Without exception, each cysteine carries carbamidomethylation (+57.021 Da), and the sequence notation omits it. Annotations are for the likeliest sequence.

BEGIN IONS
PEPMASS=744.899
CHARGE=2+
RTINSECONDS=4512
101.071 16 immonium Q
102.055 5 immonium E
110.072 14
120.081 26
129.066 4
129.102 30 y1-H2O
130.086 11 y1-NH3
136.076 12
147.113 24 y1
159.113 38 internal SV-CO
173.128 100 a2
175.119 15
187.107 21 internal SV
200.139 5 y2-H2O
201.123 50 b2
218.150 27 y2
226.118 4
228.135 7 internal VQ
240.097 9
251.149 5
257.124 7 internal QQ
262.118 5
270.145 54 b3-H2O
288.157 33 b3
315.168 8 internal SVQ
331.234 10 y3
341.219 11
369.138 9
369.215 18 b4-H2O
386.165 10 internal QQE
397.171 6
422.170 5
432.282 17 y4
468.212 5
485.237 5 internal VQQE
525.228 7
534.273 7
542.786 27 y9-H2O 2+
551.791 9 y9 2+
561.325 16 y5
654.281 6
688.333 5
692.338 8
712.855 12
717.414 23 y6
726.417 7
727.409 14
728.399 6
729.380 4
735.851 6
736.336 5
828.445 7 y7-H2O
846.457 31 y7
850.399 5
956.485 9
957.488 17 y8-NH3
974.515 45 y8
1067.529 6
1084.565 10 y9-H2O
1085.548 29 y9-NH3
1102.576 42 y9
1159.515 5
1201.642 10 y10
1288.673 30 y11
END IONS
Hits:
1. SISVQQEK(fo)ETIAK (highly likely, 90%)
PTMs: formylation on K8 | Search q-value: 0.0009 | From protein: ATP synthase peripheral stalk subunit b, mitochondrial (Atp5pb, Q9CQQ7) | Protein positions: 226-238 | Species: Mus musculus

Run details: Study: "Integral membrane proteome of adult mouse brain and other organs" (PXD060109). Taxonomy: Mus musculus. Conditions of this sample: genotype: wild type; material: lung; extract: integral membrane fraction (carbonate-extracted); time: adult. The sample was digested using trypsin.